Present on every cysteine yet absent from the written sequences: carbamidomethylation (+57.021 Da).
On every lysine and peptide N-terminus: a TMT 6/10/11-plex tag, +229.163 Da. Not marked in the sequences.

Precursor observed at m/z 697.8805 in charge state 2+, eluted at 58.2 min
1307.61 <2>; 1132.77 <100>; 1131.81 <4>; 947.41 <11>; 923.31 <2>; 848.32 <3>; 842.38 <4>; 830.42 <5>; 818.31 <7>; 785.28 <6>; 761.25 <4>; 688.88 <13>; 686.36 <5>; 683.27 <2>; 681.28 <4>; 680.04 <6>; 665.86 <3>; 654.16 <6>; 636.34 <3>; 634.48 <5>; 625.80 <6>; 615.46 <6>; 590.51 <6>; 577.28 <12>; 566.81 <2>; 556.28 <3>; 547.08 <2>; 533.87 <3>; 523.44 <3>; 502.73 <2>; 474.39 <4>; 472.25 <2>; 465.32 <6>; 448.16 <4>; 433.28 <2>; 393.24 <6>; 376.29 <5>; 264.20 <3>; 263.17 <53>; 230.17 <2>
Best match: M(ox)ASTLVVADSR
Confidence: 0.60
Also possible: SMHEFSAK [0.10]
Peak assignments (best match): {"547.08": "y5", "636.34": "b4", "688.88": "precursor-H2O++", "830.42": "b6-H2O", "842.38": "y8-H2O", "848.32": "b6", "947.41": "y9 or b7"}

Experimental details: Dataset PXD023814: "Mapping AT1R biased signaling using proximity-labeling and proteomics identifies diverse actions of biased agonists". The sample was obtained from Homo sapiens. Sample details: material: cells (streptavidin-enriched proximity-labeled proteins); genotype: doxycycline-inducible AT1R-APEX overexpression; extract: biotin-streptavidin enrichment; method: TMT multiplexed labeling, Orbitrap. Protease for the digest: trypsin. Peptide fragmentation: CID. Fragment tolerance: 0.5 m/z.